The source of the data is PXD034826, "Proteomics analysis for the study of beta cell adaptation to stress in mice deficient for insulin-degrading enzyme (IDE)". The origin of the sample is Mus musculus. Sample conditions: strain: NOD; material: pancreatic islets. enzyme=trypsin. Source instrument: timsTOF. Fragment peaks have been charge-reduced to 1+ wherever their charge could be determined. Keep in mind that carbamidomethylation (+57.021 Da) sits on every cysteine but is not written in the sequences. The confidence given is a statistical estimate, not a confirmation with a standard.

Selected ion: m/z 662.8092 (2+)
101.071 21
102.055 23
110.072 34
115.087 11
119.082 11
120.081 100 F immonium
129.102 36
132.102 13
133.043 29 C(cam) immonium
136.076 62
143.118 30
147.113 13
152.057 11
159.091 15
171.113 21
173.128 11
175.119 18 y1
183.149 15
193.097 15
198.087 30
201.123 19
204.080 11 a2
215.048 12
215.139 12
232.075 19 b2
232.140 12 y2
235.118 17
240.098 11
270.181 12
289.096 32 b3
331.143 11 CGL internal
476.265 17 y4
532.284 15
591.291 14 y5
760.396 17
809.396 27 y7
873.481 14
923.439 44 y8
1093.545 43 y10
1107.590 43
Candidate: ACGLNFADLMGR
P(correct): 99%
Calculated mass: 1323.6064 Da
Precursor mass error: -1.9 ppm
Matched intensity: 41%
Cleavages seen: 8 of 11
Source protein: Synaptic vesicle membrane protein VAT-1 homolog (Vat1, Q62465)
Residues: 98-109